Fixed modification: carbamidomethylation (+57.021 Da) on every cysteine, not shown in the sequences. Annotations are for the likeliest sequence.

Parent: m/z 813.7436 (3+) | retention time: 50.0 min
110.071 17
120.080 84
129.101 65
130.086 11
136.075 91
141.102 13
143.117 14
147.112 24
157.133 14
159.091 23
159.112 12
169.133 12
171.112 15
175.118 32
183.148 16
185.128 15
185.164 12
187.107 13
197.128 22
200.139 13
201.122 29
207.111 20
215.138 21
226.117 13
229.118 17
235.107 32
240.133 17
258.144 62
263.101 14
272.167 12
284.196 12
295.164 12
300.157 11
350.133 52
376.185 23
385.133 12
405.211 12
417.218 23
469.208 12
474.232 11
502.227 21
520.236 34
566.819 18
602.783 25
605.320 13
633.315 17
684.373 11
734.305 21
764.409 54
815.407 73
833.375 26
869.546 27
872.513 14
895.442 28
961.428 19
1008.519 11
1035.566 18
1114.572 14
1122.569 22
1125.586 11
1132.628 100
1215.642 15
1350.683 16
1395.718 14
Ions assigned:
120.080	imm(F)
764.409	y6
175.118	y1
895.442	y7
833.375	b7
602.783	b10 2+
1122.569	y9
734.305	b6
961.428	b8
1350.683	y11
1008.519	y8
Likeliest peptide: RFDDAEVQKDINLMPFTIMR (prob. 0.99)
Mods: none
Molecular formula: C107H171N29O32S2
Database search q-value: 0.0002
Residues the ladder does not order: R1-E6, P15-M19

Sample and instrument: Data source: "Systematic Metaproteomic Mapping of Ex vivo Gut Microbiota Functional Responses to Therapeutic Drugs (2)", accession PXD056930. Sample conditions: organism: human gut metagenome; material: feces (ex vivo cultured gut microbiota). The digest was prepared with trypsin. Mass spectrometer Orbitrap Exploris 480, fragmentation HCD.